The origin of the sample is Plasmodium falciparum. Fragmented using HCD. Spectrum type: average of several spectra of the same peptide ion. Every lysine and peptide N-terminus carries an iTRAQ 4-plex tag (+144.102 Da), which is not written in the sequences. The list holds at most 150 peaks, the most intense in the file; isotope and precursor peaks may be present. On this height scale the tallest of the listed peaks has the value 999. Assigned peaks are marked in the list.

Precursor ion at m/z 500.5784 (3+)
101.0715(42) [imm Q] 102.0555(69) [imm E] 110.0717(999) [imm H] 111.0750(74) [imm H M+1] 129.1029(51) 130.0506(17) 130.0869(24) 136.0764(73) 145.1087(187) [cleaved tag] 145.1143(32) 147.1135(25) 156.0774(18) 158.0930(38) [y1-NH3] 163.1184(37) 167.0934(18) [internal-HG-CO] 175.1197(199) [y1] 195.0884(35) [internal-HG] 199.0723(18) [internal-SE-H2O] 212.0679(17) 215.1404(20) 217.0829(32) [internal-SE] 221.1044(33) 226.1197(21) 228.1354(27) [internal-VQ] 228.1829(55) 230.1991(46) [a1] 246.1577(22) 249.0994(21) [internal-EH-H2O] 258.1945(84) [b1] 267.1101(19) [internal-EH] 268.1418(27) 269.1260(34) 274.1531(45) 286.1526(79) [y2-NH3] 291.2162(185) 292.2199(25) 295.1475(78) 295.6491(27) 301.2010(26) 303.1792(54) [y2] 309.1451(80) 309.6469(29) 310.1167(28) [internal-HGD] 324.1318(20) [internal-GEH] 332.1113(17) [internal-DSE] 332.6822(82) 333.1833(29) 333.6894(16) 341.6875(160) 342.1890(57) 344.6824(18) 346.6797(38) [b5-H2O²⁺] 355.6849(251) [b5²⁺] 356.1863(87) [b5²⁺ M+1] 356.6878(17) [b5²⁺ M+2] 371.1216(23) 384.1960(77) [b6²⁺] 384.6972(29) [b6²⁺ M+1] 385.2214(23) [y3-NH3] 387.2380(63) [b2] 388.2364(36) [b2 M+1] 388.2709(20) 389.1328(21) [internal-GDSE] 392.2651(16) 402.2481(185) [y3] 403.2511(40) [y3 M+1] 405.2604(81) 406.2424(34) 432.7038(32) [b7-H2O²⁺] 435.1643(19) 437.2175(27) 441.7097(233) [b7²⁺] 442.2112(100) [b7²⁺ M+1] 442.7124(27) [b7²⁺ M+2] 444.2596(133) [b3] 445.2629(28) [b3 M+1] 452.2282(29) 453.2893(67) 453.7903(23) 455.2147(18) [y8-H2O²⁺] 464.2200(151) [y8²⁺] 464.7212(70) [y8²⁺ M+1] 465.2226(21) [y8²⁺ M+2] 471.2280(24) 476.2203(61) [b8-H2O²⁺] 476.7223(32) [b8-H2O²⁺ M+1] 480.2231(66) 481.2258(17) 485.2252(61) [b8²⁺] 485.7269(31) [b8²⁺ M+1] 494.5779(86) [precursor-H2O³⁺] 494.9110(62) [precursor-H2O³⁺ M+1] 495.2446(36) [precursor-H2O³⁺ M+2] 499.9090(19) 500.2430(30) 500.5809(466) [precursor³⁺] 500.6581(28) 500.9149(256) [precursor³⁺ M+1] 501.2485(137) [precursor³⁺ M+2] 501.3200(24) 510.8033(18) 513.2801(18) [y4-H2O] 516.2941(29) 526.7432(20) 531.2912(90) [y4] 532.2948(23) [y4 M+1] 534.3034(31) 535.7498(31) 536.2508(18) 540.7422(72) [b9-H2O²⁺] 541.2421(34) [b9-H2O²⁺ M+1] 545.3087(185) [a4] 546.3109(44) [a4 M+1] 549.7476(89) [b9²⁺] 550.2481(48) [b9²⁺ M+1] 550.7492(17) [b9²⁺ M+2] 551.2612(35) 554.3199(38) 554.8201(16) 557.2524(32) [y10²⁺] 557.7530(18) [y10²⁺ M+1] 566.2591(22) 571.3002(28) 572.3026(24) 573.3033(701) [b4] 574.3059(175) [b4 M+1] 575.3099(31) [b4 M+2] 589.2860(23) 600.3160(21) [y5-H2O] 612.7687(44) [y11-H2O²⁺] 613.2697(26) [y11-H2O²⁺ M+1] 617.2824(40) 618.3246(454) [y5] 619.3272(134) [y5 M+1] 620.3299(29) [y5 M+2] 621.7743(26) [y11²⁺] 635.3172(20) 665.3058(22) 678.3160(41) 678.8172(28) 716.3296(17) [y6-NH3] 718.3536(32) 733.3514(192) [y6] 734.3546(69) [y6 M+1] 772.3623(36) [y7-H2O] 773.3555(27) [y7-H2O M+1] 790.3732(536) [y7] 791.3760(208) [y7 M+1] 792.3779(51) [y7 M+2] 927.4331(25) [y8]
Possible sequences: {"IEGEHGDSEVQR": "99%"}
Modified residues: only the fixed ones
Molecular formula: C58[13C]3H98N19[15N]O24
Monoisotopic mass: 1498.7134 Da
Share of listed intensity explained: 78%
Bonds covered: 11 of 11